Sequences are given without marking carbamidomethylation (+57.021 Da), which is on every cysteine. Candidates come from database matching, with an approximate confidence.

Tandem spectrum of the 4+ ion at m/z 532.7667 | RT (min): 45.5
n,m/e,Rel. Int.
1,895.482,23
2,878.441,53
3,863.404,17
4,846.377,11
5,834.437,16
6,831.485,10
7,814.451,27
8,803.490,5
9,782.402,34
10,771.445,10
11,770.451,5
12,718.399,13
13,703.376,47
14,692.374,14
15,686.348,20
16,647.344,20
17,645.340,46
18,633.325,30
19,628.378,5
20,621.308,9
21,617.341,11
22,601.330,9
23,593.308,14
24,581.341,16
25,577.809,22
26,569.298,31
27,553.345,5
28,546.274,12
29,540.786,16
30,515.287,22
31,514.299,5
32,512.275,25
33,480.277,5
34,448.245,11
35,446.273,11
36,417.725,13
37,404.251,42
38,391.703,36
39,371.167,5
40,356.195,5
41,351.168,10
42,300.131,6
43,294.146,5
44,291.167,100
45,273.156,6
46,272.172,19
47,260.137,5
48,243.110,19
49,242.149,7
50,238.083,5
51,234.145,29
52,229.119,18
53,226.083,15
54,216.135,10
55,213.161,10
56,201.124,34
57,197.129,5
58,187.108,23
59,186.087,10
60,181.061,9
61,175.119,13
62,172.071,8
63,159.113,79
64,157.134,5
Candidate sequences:
#1 M[Oxidation]REILHVQGGQCGNQIGSK | firm
Elemental formula: C86H146N30O29S2
Share of listed intensity explained: 45%
Cleavages seen: 10 of 18
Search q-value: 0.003
Order not fixed by the main ion series: M1-I4, L5-V7, G13-Q15, S18-K19
Interpreted peaks: 172.071 internal GN, 186.087 internal QG, 216.135 y2-H2O, 234.145 y2, 242.149 internal QI, 243.110 internal NQ, 273.156 y3-H2O, 291.167 y3, 300.131 internal GNQ, 356.195 internal NQI, 371.167 internal QGGQ, 404.251 y4, 448.245 b7++, 512.275 b8++, 514.299 y5-H2O, 515.287 y5-NH3, 540.786 b9++, 546.274 b4, 569.298 b10++, 633.325 b11++, 686.348 y7-NH3, 703.376 y7, 831.485 b7-CH4SO, 846.377 y8-NH3, 863.404 y8, 895.482 b7

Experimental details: Digestion enzyme: trypsin. Instrument = Q Exactive.